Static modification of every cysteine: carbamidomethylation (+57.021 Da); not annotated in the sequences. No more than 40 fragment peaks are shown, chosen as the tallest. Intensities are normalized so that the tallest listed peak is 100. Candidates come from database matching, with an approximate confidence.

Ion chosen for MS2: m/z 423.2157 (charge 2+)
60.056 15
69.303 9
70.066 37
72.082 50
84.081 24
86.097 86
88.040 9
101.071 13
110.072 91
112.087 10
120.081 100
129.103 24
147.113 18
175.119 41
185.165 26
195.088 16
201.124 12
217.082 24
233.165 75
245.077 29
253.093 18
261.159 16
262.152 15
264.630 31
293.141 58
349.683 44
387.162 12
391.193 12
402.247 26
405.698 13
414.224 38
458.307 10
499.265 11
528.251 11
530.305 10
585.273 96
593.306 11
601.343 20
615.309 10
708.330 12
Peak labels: 175.119 (y1), 262.152 (y2), 391.193 (y3), 528.251 (y4), 264.630 (y4 2+), 585.273 (y5), 293.141 (y5 2+), 349.683 (y6 2+), 261.159 (b2), 233.165 (a2), 195.088 (internal GH), 217.082 (internal ES), 86.097 (L/I immonium), 110.072 (H immonium), 112.087 (R-NH3 immonium), 120.081 (F immonium)
Putative IDs:
1. FLGHESR - 99%
Precursor mass error: -2.7 ppm; Share of listed intensity explained: 61%; Bonds covered: 6 of 6; Measured neutral mass: 844.417 Da

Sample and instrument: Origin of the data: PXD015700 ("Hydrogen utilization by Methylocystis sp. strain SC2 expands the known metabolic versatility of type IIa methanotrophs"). Sampled organism(s): Methylocystis hydrogenophila. The sample: strain: SC2; material: cells. Enzymatic digestion was performed using trypsin. Recorded on Q Exactive.